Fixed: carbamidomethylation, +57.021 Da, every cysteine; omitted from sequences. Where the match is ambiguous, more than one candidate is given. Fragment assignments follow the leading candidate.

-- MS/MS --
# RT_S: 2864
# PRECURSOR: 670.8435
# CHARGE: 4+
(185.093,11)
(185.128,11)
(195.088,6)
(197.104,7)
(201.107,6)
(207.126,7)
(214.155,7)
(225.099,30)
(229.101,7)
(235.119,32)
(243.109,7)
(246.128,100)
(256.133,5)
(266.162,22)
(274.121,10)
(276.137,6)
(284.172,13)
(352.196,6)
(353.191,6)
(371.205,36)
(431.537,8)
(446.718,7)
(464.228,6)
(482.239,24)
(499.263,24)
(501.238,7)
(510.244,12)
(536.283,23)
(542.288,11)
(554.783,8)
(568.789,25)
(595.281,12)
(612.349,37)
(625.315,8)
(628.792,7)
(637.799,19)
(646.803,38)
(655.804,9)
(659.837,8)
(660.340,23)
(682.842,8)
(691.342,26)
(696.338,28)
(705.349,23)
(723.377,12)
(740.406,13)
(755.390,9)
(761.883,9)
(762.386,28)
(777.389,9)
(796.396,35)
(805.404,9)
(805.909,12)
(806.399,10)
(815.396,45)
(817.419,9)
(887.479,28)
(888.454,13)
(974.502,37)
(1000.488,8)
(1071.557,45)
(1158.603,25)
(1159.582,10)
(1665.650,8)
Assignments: 284.172 y2, 371.205 y3, 499.263 y4, 612.349 y5, 740.406 y6, 887.479 y7, 974.502 y8, 1071.557 y9, 536.283 y9^2+, 1158.603 y10, 660.340 y18^3+, 274.121 b2, 815.396 b7, 655.804 b12^2+, 705.349 b13^2+, 761.883 b14^2+, 805.404 b15^2+, 266.162 y2-18, 353.191 y3-18, 482.239 y4-17, 723.377 y6-17, 646.803 b12-18^2+, 696.338 b13-18^2+, 796.396 b15-18^2+, 246.128 a2, 185.093 internal PS, 195.088 internal HG, 197.104 internal SH-28, 207.126 internal PH-28, 225.099 internal SH, 235.119 internal PH, 276.137 internal FQ, 542.288 internal PHHGL, 595.281 internal PSHSSV, 805.909 b15^2+ isotope
Potential peptides: {"CLPHHGLPSHSSVLSPSFQLQSHK": "99%"}
Modifications: only the fixed ones | Formula: C118H182N36O34S | Calculated mass: 2679.3340 Da | Bonds covered: 14 of 23 | Organism: Homo sapiens | Order not shown by the fragments: C1-L2, P3-G6, P8-S12, H23-K24

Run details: The sample was obtained from Homo sapiens. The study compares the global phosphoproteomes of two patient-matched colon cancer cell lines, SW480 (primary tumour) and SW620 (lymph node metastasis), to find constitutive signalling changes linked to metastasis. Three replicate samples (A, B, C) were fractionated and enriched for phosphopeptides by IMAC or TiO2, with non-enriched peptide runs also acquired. Conditions of this sample: material: cultured colon cancer cells; method: Q Exactive LC-MS/MS. Fragmentation = HCD.